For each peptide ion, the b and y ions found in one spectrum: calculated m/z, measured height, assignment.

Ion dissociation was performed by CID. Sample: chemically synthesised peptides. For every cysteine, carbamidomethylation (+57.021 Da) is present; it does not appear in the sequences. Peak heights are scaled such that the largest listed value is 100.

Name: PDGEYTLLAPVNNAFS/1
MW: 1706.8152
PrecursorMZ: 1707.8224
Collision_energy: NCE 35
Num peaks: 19
562.214 7 b5
663.262 6 b6
748.362 100 y7
776.346 9 b7
819.400 55 y8
889.430 15 b8
932.484 25 y9
960.467 56 b9
1045.568 7 y10
1057.520 6 b10
1146.615 5 y11
1156.589 15 b11
1270.631 7 b12
1309.679 4 y12
1384.674 11 b13
1438.721 17 y13
1455.711 21 b14
1495.743 8 y14
1602.780 31 b15

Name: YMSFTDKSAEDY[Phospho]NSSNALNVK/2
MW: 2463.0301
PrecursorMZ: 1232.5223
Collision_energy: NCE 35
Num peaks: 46
360.224 13 y3
382.143 5 b3
473.308 26 y4
529.212 2 b4
544.345 23 y5
580.750 2 b10++
595.266 2 y10++
630.259 7 b5
652.780 2 y11++
658.388 18 y6
717.301 4 y12++
745.286 52 b6
752.819 1 y13++
796.335 5 y14++
816.800 2 b13++
832.452 36 y8
860.316 32 b14++
873.381 30 b7
903.832 3 b15++
917.896 6 y16++
946.495 32 y9
960.413 40 b8
968.420 18 y17++
996.372 17 b17++
1031.450 25 b9
1041.954 24 y18++
1052.914 7 b18++
1085.470 72 y19++
1109.935 16 b19++
1150.991 41 y20++
1159.470 47 b20++
1160.493 64 b10
1189.525 100 y10
1275.520 70 b11
1304.552 56 y11
1433.594 7 y12
1504.632 46 y13
1518.549 17 b12
1591.664 87 y14
1632.592 19 b13
1719.624 50 b14
1806.656 5 b15
1834.786 9 y16
1920.699 11 b16
1935.833 5 y17
1991.736 9 b17

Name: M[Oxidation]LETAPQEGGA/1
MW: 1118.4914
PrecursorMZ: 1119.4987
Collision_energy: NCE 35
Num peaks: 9
558.252 100 y6
562.254 3 b5
629.289 10 y7
730.337 8 y8
787.365 4 b7
859.379 5 y9
916.408 17 b8
973.430 5 b9
1030.451 10 b10

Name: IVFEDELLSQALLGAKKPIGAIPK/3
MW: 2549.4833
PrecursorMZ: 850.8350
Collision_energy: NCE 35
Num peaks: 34
360.228 2 b3
485.308 1 y5
489.271 2 b4
540.350 4 y11++
596.892 2 y12++
604.298 3 b5
653.434 3 y13++
688.953 4 y14++
695.445 5 y7
733.340 4 b6
752.982 6 y15++
796.498 37 y16++
823.540 9 y8
853.040 1 y17++
864.483 1 b16++
909.582 18 y18++
928.530 1 b17++
951.635 2 y9
959.508 7 b8
974.104 14 y19++
977.056 2 b18++
1022.672 3 y10
1031.617 28 y20++
1033.598 4 b19++
1046.540 4 b9
1062.109 2 b20++
1079.693 3 y11
1096.138 27 y21++
1097.628 8 b21++
1154.170 4 b22++
1169.673 100 y22++
1174.599 3 b10
1219.207 5 y23++
1358.720 1 b12

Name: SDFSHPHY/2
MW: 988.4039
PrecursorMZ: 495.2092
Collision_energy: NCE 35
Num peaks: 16
182.081 12 y1
203.066 11 b2
277.130 9 y4++
319.140 13 y2
320.646 5 y5++
350.135 9 b3
394.180 100 y6++
404.672 34 b7++
416.193 79 y3
437.167 7 b4
451.693 17 y7++
553.252 11 y4
574.226 33 b5
640.284 40 y5
787.352 28 y6
808.337 20 b7

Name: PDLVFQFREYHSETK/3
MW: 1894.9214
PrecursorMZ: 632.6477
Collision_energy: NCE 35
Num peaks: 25
213.087 15 b2
248.160 8 y2
301.151 1 y5++
326.171 15 b3
382.682 1 y6++
425.239 6 b4
464.235 3 y4
502.272 2 b8++
525.254 2 y8++
566.793 2 b9++
572.308 2 b5
598.788 7 y9++
601.294 6 y5
662.818 10 y10++
716.854 3 b11++
736.352 92 y11++
760.370 4 b12++
764.357 2 y6
785.886 61 y12++
824.891 30 b13++
842.428 100 y13++
847.435 1 b7
875.415 8 b14++
893.400 2 y7
899.942 64 y14++

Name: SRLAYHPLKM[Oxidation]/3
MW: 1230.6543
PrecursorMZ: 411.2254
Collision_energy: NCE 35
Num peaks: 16
166.053 7 y1
244.140 3 b2
252.646 46 y4++
294.148 8 y2
321.176 7 y5++
357.224 2 b3
364.696 71 b6++
402.707 1 y6++
428.262 4 b4
469.764 14 b8++
494.768 5 y8++
504.285 100 y4
533.811 16 b9++
591.325 43 b5
728.384 26 b6
938.521 1 b8